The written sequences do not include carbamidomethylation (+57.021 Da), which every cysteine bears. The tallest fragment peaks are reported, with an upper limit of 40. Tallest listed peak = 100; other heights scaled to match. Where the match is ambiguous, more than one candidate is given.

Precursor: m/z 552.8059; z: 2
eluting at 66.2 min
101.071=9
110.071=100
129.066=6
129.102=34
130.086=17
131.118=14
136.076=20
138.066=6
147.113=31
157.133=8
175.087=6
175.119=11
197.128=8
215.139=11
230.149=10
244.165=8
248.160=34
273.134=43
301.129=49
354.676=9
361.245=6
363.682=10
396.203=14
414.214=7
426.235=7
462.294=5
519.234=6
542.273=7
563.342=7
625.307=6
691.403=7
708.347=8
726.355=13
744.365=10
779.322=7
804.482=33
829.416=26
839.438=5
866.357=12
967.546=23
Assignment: HYLQTTITK
Confidence: 99%
Other possibilities: n/a
Mods: none
Molecular formula: C50H81N13O15
Monoisotopic mass: 1103.5975 Da
Mass error: -0.2 ppm
Bond coverage: 8 of 8
Protein's organism: Homo sapiens
Neutral mass: 1103.597 Da
Order not fixed by the main ion series: none
Matched peaks: 110.071 imm(H) | 301.129 b2 | 273.134 a2 | 129.102 y1-H2O | 248.160 y2 | 804.482 y7 | 147.113 y1 | 967.546 y8 | 136.076 imm(Y) | 130.086 y1-NH3 | 396.203 b3-H2O | 726.355 b6-H2O | 215.139 internal-TI | 744.365 b6 | 230.149 y2-H2O | 363.682 b6-H2O++ | 101.071 imm(Q) | 197.128 internal-TI-H2O | 414.214 b3 | 691.403 y6 | 563.342 y5 | 542.273 b4 | 361.245 y3 | 625.307 b5-H2O | 462.294 y4 | 839.438 b7-H2O

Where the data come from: Species sampled: Homo sapiens. The sample: material: ejaculated spermatozoa. The sample was digested using trypsin. Precursors were fragmented using HCD.